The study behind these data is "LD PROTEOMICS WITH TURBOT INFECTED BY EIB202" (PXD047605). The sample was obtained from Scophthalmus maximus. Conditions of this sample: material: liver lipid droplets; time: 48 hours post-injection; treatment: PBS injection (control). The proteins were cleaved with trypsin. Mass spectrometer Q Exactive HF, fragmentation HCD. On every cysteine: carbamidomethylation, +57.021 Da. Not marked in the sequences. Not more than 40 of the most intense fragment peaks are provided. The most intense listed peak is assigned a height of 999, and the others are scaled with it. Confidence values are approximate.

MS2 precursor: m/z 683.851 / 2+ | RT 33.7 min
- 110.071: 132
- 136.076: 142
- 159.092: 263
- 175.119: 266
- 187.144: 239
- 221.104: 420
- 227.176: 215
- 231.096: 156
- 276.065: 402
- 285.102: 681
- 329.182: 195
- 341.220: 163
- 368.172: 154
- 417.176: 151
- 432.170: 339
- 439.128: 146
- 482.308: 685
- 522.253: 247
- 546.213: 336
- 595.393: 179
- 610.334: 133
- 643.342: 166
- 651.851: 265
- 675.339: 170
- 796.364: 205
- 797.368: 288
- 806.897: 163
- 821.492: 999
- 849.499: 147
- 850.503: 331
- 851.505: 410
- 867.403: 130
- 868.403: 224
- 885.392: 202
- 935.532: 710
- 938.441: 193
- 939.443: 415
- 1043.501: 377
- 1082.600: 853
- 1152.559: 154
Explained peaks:
- 175.119: y1 +R
- 482.308: y4 +PPL
- 595.393: y5 +L
- 821.492: y7 +PE
- 935.532: y8 +N
- 1082.600: y9 +F
- 610.334: y10^2 +H
- 285.102: b2 +M(+15.99)H
- 432.170: b3 +F
- 546.213: b4 +N
- 885.392: b7 +PEL
- 221.104: b2-CH4SO
- 368.172: b3-CH4SO
- 651.851: precursor-CH4SO^2
- 675.339: precursor-NH3^2
- 110.071: immonium H
Candidates:
* M(+15.99)HFNPELPPLR, secure, 99%
Chemical formula: C62H95N17O16S
Calculated monoisotopic mass: 1365.6863 Da
Explained intensity: 54%
Backbone bonds with an ion: 7 of 10
Measured neutral mass: 1365.687 Da
Order not shown by the fragments: P5-E6, P8-L10